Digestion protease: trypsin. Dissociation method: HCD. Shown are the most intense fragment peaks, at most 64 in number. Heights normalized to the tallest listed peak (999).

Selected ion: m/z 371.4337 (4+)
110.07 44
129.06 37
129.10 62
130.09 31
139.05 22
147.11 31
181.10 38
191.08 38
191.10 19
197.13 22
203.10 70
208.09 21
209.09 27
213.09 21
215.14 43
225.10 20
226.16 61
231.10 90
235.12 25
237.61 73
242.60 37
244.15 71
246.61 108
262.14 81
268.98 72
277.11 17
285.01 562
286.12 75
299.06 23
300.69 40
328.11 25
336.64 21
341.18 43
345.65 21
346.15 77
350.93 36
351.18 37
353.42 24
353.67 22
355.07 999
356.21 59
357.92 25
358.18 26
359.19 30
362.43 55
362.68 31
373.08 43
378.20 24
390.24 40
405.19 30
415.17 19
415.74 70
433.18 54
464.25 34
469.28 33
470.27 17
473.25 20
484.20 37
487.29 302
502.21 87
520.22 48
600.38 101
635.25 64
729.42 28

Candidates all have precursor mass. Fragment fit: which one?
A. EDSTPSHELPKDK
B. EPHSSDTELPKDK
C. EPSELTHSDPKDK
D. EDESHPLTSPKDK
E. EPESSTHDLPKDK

It is B, EPHSSDTELPKDK.

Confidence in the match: almost certain, 99%
Peak annotations: 110.07 = imm H, 129.10 = y1-18, 130.09 = y1-17, 147.11 = y1, 209.09 = b2-18, 244.15 = y4^2, 262.14 = y2, 300.69 = y5^2, 341.18 = internal PKD, 346.15 = b3-18, 356.21 = y6-18^2, 390.24 = y3, 415.74 = y7^2, 433.18 = b4-18, 464.25 = y8-18^2, 469.28 = y4-18, 473.25 = y8^2, 487.29 = y4, 520.22 = b5-18, 600.38 = y5, 635.25 = b6-18, 729.42 = y6